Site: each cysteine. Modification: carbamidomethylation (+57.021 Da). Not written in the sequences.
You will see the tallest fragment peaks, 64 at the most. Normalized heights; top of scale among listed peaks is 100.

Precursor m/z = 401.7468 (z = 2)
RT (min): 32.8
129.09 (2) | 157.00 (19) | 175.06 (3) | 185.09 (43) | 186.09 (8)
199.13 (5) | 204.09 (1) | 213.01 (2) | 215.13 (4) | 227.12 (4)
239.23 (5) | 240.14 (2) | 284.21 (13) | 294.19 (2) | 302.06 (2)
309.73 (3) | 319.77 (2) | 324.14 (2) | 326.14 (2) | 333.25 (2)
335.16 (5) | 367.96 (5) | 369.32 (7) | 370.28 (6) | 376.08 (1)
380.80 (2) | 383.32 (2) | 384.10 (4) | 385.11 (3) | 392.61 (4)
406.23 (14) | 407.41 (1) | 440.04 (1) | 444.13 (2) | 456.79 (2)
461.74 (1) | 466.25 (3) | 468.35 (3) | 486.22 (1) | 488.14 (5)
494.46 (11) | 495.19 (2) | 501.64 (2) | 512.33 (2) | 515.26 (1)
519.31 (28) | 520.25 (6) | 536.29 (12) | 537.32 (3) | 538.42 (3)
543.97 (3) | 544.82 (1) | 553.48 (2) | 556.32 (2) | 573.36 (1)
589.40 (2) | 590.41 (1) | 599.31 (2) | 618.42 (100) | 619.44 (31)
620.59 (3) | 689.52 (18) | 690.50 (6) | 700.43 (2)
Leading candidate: IAVIAMGK - probable, 85%; or LAVIAMGK - unlikely, 15%
Mods: none
Calculated monoisotopic mass: 801.4782 Da
Error: +1.0 ppm
Bonds covered: 6 of 7
Neutral mass: 801.479 Da
Residues whose order the peaks leave open: G7-K8
Assignments (best match): {"335.16": "y3", "406.23": "y4", "519.31": "y5", "618.42": "y6", "309.73": "y6++", "689.52": "y7", "185.09": "b2", "284.21": "b3", "468.35": "b5", "599.31": "b6", "129.09": "y1-H2O", "157.00": "a2", "369.32": "a4", "407.41": "y4 isotope", "520.25": "y5 isotope", "619.44": "y6 isotope", "690.50": "y7 isotope"}

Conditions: The biological source of the sample is Cutibacterium granulosum DSM 20700. Peptides were produced with trypsin as the protease. Spectra were acquired by CID fragmentation; the instrument was Orbitrap Fusion Lumos. Fragments were measured at unit resolution, so match them within 0.5 m/z.